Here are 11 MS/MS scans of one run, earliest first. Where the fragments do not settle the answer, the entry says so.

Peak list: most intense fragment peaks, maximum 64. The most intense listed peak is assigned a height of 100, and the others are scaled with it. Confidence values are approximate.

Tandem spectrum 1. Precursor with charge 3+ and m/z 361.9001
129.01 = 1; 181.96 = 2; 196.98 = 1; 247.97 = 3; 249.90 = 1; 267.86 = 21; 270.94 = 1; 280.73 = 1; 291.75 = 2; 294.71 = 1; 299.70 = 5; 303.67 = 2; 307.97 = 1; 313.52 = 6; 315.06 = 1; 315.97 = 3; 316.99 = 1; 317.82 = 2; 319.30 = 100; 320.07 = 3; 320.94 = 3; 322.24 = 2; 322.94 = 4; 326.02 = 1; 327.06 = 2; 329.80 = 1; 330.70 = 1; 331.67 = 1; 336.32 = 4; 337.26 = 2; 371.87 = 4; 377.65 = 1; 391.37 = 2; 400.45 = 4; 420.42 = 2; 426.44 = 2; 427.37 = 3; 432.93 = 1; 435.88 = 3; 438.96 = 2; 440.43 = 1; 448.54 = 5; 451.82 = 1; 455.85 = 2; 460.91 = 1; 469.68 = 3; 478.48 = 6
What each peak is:
- 435.88: y7^2
- 291.75: b5^2
- 391.37: b7^2
First choice: GRVIRAQRK
Probability: 0.90
Precursor error: -0.0 ppm

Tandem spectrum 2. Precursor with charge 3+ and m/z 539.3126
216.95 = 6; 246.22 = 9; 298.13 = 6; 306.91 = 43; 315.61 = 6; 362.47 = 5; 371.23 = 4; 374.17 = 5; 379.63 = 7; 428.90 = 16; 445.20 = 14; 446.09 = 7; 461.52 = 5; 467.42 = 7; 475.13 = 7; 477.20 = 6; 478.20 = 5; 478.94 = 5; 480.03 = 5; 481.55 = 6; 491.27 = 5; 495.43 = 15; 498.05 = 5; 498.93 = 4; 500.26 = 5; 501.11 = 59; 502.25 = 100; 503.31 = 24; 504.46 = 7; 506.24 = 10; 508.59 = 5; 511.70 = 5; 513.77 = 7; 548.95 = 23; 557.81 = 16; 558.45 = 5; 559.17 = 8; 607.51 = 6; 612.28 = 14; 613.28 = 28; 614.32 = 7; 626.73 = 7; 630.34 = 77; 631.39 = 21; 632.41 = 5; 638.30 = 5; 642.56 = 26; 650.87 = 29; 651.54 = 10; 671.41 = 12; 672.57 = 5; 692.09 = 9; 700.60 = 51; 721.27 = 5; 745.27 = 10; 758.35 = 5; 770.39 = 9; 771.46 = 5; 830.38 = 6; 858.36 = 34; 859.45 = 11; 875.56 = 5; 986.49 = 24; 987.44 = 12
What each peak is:
- 246.22: y2
- 374.17: y3
- 445.20: y4
- 502.25: y5
- 630.34: y6
- 315.61: y6^2
- 758.35: y7
- 379.63: y7^2
- 607.51: y11^2
- 650.87: y12^2
- 700.60: y13^2
- 501.11: y14^3
- 216.95: b2
- 559.17: b5
- 745.27: b7
- 858.36: b8
- 986.49: b9
- 557.81: b10^2
- 612.28: y6-H2O
- 298.13: b3-H2O
- 548.95: b10-H2O^2
- 503.31: y5 13C
- 631.39: y6 13C
- 859.45: b8 13C
- 987.44: b9 13C
First choice: DTVSRVSLKQGAKAR
Probability: 0.99
Precursor error: -0.4 ppm

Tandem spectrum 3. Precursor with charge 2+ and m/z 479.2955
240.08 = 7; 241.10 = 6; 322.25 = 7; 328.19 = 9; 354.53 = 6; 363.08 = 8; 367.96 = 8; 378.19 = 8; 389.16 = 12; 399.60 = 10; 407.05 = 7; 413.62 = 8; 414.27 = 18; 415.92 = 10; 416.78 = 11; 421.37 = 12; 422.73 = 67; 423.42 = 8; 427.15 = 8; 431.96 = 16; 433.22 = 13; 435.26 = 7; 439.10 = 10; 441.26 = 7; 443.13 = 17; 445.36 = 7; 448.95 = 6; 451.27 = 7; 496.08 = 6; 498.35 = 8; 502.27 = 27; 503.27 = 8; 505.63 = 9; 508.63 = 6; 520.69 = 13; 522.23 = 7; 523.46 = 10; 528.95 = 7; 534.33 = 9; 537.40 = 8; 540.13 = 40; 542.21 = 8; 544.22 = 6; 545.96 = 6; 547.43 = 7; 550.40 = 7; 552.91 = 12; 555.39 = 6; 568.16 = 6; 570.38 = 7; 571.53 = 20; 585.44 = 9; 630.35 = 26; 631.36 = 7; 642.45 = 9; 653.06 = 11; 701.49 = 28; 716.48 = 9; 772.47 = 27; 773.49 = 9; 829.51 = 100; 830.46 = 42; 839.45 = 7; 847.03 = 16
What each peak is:
- 389.16: y3
- 502.27: y4
- 630.35: y5
- 701.49: y6
- 772.47: y7
- 829.51: y8
- 328.19: b4
- 240.08: b3-NH3
- 503.27: y4 13C
- 631.36: y5 13C
- 773.49: y7 13C
- 830.46: y8 13C
First choice: KGAAQLRTL
Probability: 0.99
Precursor error: -0.3 ppm

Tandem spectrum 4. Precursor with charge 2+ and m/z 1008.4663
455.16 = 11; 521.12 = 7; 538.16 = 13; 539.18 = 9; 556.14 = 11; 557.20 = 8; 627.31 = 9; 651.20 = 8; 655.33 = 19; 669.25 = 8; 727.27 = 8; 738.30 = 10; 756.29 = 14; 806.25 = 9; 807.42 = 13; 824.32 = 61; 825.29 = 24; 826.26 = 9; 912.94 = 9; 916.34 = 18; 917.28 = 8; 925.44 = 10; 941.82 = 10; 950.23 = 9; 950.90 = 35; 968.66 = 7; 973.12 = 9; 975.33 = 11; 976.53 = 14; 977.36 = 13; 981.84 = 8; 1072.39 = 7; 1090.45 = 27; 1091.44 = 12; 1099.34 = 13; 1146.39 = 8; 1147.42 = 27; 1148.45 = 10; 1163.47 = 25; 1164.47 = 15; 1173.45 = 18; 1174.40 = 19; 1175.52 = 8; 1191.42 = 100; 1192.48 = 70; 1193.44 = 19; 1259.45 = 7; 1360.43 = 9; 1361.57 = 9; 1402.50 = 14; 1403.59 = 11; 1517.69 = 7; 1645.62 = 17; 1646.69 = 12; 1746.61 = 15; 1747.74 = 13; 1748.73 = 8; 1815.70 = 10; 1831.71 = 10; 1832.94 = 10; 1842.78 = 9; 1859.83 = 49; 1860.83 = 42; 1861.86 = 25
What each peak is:
- 727.27: y6
- 824.32: y7
- 925.44: y8
- 1099.34: y10
- 1259.45: y11
- 1360.43: y12
- 950.90: y17^2
- 556.14: b5
- 655.33: b6
- 756.29: b7
- 916.34: b8
- 1090.45: b10
- 1191.42: b11
- 1402.50: b13
- 1645.62: b15
- 1746.61: b16
- 1859.83: b17
- 806.25: y7-H2O
- 538.16: b5-H2O
- 738.30: b7-H2O
- 1072.39: b10-H2O
- 1173.45: b11-H2O
- 1174.40: b11-NH3
- 1842.78: b17-NH3
- 627.31: a6
- 975.33: a9
- 1163.47: a11
- 1831.71: a17
- 825.29: y7 13C
- 917.28: b8 13C
- 1091.44: b10 13C
- 1175.52: b11-NH3 13C
- 1192.48: b11 13C
- 1361.57: y12 13C
- 1403.59: b13 13C
- 1646.69: b15 13C
- 1747.74: b16 13C
- 1860.83: b17 13C
First choice: DVARNVTC[Carbamidomethyl]SSTPNNETIH isolated at M+1
Probability: 0.99

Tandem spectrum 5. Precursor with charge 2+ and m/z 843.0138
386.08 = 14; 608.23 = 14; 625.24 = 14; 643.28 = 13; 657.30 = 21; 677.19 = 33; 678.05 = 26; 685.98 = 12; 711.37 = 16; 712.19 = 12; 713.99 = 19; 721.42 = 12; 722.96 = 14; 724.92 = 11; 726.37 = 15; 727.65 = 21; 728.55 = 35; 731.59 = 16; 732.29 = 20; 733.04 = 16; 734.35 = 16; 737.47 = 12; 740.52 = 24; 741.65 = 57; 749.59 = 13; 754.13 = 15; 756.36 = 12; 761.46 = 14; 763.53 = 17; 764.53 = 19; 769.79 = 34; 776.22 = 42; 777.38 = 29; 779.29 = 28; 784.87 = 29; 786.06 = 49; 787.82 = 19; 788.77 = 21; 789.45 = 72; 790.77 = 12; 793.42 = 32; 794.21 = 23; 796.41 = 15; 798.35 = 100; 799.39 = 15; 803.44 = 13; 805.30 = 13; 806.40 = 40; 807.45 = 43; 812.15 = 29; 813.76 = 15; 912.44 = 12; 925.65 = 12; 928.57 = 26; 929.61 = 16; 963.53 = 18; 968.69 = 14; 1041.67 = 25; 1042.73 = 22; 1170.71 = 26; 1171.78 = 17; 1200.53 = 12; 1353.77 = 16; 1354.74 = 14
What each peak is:
- 728.55: y6
- 928.57: y8
- 1041.67: y9
- 1170.71: y10
- 749.59: y13^2
- 386.08: b4
- 643.28: b6
- 756.36: b7
- 1353.77: b12
- 741.65: b13^2
- 711.37: y6-NH3
- 625.24: b6-H2O
- 929.61: y8 13C
- 1171.78: y10 13C
- 1354.74: b12 13C
First choice: DAQAKELTVRIKKLA isolated at M+1
Probability: 0.99

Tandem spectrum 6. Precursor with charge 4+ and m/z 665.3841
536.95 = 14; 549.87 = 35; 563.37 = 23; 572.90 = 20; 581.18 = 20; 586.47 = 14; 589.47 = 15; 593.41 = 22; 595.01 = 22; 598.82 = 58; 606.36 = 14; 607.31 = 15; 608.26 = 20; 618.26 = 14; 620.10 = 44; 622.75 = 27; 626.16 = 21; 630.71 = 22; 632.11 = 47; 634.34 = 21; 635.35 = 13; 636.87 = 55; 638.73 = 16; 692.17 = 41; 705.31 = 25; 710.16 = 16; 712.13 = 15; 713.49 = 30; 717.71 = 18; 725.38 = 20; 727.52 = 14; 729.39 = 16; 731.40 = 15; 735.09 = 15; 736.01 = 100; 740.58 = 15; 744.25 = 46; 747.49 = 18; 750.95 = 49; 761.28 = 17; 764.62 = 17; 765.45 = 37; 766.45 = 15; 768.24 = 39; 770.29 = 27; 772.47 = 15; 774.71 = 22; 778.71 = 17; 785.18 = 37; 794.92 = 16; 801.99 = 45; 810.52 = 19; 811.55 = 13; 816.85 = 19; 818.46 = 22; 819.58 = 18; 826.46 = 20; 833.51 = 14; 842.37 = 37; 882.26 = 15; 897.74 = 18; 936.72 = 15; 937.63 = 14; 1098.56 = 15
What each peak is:
- 765.45: y7
- 1098.56: y10
- 549.87: y10^2
- 692.17: y13^2
- 785.18: y15^2
- 842.37: y16^2
- 761.28: b6
- 595.01: b10^2
- 897.74: b16^2
- 598.82: b16^3
- 747.49: y7-H2O
- 766.45: y7 13C
First choice: DLKKFETLNVSGKVPHVLPLKSHA isolated at M+1
Probability: 0.95

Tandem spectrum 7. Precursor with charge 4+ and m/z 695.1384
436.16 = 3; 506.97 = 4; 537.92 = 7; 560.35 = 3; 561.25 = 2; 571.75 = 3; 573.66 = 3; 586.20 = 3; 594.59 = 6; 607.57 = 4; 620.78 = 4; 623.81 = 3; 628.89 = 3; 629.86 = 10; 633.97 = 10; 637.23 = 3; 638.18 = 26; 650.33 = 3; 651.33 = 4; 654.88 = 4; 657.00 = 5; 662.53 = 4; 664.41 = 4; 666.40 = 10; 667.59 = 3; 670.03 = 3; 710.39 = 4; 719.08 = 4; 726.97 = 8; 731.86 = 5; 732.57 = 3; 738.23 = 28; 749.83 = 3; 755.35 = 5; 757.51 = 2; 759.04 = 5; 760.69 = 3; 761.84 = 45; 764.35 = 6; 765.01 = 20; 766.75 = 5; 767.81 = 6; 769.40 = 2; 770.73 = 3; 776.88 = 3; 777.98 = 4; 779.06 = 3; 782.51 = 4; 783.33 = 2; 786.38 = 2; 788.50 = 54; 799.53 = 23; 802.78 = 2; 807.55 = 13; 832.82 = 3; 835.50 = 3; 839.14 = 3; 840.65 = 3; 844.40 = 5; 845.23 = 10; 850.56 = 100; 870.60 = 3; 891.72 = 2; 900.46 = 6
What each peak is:
- 900.46: y7
- 788.50: y20^3
- 850.56: y21^3
- 761.84: b13^2
First choice: DLWANGIKAEFLYKVKPKPRQQF isolated at M+1
Probability: 0.75
Alternative assignments: other [0.25]

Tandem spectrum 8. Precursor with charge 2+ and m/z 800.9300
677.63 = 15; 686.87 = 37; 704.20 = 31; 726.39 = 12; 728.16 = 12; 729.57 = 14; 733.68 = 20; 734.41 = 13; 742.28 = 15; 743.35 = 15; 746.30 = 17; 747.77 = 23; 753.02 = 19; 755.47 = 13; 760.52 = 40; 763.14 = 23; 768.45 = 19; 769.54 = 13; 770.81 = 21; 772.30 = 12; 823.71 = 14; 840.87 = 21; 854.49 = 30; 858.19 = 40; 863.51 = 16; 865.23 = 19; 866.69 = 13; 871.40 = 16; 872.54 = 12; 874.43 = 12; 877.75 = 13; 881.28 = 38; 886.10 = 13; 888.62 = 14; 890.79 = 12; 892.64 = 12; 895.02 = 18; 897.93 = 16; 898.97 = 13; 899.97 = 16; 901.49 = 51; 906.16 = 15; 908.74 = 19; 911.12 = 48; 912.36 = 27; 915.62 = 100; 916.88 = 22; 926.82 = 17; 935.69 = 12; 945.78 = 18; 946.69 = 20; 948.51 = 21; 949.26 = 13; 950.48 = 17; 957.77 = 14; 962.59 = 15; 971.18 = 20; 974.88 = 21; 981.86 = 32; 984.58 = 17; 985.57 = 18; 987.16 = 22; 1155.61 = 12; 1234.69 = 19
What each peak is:
- 871.40: y8
- 984.58: y9
- 1234.69: y11
- 686.87: y12^2
- 985.57: b8
- 1155.61: b10
First choice: DLHSYLQQAVAINK isolated at M+1
Probability: 0.75
Alternative assignments: other [0.25]

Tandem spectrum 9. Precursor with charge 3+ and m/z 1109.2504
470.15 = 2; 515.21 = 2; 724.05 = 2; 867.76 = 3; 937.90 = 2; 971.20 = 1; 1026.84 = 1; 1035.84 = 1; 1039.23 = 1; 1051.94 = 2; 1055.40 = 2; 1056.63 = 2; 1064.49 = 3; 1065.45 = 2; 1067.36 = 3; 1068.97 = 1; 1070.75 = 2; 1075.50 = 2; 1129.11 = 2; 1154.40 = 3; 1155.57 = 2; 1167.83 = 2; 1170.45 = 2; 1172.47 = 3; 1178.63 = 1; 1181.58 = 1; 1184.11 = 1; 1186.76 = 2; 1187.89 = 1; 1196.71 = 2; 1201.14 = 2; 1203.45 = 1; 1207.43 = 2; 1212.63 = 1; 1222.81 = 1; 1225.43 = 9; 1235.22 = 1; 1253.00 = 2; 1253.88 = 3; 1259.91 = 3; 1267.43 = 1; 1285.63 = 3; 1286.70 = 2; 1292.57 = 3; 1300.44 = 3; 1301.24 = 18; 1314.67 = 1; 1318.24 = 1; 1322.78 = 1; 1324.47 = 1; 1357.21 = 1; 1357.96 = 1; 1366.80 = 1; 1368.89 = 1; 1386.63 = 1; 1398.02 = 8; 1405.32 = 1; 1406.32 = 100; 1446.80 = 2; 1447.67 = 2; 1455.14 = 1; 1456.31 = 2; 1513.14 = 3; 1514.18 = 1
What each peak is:
- 867.76: y23^3
- 1513.14: y27^2
- 515.21: b5
First choice: DGQDVPLPPIVLGQYGNDPSKKTVLIYNHF isolated at M+1
Probability: 0.80
Alternative assignments: other [0.20]

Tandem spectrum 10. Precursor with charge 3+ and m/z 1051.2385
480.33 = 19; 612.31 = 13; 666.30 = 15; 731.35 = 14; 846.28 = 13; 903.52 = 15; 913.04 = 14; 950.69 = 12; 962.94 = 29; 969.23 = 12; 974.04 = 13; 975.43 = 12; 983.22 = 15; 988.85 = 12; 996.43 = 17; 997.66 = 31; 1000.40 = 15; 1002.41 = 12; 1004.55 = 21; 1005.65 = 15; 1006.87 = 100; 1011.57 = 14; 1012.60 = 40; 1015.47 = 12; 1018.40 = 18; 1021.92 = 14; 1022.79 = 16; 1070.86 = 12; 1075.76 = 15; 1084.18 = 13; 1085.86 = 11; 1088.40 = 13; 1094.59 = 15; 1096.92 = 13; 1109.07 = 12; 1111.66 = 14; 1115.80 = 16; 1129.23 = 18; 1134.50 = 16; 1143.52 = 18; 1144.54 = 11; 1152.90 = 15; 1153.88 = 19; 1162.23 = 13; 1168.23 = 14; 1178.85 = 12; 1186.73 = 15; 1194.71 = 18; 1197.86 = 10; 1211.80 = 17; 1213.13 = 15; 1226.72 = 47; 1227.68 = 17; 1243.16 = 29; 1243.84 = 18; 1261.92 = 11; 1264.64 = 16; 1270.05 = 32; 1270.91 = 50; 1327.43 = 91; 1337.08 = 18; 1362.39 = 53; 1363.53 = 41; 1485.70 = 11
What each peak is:
- 480.33: y4
- 666.30: y5
- 1004.55: y17^2
- 1096.92: y19^2
- 1270.05: y22^2
- 1362.39: y24^2
- 612.31: b6
- 846.28: b8
- 1143.52: b11
- 1485.70: b14
- 1129.23: b21^2
- 1178.85: b22^2
- 1243.16: b23^2
- 962.94: b18^2 or b26^3
- 1012.60: y27^3 or b10-H2O
- 1226.72: y10 or y21^2
- 1144.54: b11 13C
First choice: DIAKALSFLALNNNPKLTGQFVEWKSFV isolated at M+1
Probability: 0.90

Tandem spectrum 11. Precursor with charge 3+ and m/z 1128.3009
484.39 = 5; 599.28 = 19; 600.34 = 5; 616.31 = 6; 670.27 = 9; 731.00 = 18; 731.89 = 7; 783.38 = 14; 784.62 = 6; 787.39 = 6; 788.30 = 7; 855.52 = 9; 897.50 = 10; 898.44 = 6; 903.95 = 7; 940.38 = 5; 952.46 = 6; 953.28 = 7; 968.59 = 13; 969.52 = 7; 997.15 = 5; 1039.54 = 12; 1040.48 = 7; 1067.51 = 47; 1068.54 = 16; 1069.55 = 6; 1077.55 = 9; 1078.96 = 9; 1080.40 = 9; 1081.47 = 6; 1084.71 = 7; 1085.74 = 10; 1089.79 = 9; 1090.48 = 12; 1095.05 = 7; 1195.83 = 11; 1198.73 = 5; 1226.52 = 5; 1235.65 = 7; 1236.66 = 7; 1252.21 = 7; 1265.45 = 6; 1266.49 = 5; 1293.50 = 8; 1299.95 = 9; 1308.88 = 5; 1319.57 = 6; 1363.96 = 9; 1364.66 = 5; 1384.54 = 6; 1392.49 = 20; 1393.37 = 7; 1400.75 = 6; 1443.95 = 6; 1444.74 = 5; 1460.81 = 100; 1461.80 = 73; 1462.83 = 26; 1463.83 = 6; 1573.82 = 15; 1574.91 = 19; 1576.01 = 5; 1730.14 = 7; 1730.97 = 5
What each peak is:
- 616.31: y6
- 1077.55: y10
- 1235.65: y12
- 1363.96: y14
- 1460.81: y15
- 731.00: y15^2
- 1573.82: y16
- 787.39: y16^2
- 1730.14: y18
- 1392.49: y29^2
- 1089.79: y33^3
- 484.39: b4
- 599.28: b5
- 670.27: b6
- 783.38: b7
- 897.50: b8
- 968.59: b9
- 1067.51: b10
- 1195.83: b11
- 855.52: b17^2
- 1198.73: y25-H2O^2
- 952.46: b19-H2O^2
- 1039.54: a10
- 600.34: b5 13C
- 898.44: b8 13C
- 969.52: b9 13C
- 1068.54: b10 13C
- 1461.80: y15 13C
- 1730.97: y18 13C
First choice: DRIVDALNAVKAAVSEGVLPGAGTSFVKASLRLG isolated at M+1
Probability: 0.99

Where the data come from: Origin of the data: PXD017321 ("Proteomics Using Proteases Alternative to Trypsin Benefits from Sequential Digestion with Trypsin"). Sample: Schizosaccharomyces pombe OY26. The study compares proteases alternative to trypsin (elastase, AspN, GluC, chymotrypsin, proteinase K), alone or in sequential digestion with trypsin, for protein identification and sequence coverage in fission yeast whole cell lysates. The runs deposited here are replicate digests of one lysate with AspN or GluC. Digestion was done with Asp-N. The spectra come from LTQ Orbitrap Elite, and fragmentation was by CID. Fragment tolerance: 0.5 m/z.